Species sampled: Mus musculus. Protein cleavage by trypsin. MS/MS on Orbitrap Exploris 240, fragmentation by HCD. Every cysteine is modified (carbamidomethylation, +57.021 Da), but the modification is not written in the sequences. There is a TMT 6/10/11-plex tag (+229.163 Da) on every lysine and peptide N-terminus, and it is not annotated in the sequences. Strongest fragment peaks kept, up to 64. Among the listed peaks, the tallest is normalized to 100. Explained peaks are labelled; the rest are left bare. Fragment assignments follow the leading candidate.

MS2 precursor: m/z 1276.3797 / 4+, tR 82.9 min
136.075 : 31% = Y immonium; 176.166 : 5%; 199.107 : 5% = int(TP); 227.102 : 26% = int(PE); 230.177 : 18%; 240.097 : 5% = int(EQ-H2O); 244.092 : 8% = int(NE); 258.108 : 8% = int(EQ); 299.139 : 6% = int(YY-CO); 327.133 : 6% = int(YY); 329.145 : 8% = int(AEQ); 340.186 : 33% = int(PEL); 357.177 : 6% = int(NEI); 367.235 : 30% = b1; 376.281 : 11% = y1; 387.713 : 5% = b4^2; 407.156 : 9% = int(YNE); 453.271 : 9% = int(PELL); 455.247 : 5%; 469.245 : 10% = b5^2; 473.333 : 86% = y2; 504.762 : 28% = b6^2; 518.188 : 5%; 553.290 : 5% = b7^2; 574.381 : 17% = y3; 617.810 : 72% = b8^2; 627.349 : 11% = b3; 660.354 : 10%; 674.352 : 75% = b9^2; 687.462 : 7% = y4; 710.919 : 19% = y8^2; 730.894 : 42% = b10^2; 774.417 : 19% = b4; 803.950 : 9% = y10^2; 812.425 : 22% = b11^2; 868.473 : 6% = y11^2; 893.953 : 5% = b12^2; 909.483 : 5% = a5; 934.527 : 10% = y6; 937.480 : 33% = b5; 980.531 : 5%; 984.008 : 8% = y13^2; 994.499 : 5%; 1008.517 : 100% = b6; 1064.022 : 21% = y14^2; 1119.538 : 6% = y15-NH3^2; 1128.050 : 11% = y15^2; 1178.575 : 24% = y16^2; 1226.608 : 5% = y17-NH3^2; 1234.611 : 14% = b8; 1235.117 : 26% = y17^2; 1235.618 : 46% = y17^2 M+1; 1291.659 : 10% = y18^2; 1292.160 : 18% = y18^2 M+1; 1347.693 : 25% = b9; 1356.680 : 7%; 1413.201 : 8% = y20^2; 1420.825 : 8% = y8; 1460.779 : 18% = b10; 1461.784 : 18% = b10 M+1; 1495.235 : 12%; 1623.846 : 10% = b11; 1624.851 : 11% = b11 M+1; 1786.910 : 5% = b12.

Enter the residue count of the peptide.
The peptide is 36 residues long.

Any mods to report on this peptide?
No, none to report.

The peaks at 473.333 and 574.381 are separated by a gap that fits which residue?
The match is threonine (T): gap 101.048, residue mass 101.048.

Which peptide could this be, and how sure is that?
{"HPYFYAPELLYYAEQYNEILTQCCAEADKESCLTPK": "99%"}

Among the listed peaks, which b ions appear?
b1, b3, b4, b5, b6, b7, b8, b9, b10, b11 and b12.

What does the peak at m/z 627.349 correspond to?
Peak at m/z 627.349, assigned b3: the first 3 residues (HPY), charge 1+.

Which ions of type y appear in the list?
y1, y2, y3, y4, y6, y8, y10, y11, y13, y14, y15, y16, y17, y18 and y20.